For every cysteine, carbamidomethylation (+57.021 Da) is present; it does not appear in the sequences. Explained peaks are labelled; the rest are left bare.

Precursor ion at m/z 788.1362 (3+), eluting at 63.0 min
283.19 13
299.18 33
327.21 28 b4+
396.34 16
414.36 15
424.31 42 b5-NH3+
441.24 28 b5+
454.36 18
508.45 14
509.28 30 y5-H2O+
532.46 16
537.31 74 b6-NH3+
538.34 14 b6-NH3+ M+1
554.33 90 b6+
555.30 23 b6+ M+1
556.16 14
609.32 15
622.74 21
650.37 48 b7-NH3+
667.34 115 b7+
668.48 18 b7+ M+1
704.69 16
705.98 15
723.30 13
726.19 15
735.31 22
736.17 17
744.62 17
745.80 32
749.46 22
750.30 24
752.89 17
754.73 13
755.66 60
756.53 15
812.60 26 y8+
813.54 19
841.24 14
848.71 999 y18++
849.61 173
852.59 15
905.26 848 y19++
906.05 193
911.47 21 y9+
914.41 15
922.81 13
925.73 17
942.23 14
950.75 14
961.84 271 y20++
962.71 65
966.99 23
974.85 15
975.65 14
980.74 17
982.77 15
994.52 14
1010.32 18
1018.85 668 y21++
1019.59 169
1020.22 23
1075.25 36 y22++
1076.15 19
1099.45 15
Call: AAAINIIPSTTGAAKAVGEVLPAVK
Assignment confidence: very high
Formula: C106H184N28O32 | Calculated monoisotopic mass: 2361.3631 Da | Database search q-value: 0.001 | Order not fixed by the main ion series: P8-A16, G18-K25

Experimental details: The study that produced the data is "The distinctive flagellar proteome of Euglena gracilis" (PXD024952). Sample origin: Euglena gracilis. Conditions of this sample: strain: Z1; medium: Hutner's medium; material: flagellar fraction. Proteins were cut into peptides with trypsin. How were the spectra acquired? On LTQ Orbitrap Velos, using CID. Fragment m/z values are accurate only to about 0.5.